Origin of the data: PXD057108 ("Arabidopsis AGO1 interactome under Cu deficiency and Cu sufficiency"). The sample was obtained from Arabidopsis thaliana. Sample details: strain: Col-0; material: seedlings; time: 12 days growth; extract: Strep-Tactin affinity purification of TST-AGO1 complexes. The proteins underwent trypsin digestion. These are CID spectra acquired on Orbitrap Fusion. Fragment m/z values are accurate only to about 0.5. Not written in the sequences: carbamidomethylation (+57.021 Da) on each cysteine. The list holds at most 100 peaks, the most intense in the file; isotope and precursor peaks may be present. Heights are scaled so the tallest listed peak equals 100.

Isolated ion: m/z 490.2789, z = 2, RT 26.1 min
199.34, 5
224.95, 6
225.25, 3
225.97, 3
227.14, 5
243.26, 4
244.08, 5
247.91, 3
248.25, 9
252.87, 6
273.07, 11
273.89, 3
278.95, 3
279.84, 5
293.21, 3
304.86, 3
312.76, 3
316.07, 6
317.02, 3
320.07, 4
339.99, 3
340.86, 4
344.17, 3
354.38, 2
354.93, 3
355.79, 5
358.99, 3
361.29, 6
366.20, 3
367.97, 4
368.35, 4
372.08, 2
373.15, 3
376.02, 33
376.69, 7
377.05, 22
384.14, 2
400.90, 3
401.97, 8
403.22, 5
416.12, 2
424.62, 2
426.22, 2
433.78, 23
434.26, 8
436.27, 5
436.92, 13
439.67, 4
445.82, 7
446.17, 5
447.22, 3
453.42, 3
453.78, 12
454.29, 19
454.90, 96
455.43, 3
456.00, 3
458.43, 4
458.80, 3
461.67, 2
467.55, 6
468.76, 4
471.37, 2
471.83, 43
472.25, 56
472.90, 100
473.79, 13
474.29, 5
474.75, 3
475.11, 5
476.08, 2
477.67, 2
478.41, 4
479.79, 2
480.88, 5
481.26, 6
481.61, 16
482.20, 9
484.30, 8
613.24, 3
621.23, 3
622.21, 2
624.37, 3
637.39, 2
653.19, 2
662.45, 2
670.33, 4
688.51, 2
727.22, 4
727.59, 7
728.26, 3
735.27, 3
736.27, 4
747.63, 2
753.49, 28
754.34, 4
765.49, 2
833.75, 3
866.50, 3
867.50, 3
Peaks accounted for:
624.37	y5
753.49	y6
866.50	y7
433.78	y7(2+)
227.14	b2
484.30	b4
670.33	b6
481.61	parent-H2O(2+)
482.20	parent-NH3(2+)
754.34	y6 iso1
Candidate sequences:
- LLEKEGYK: 98%
Formula: C45H74N10O14; Error: +4.7 ppm; Matched intensity: 13%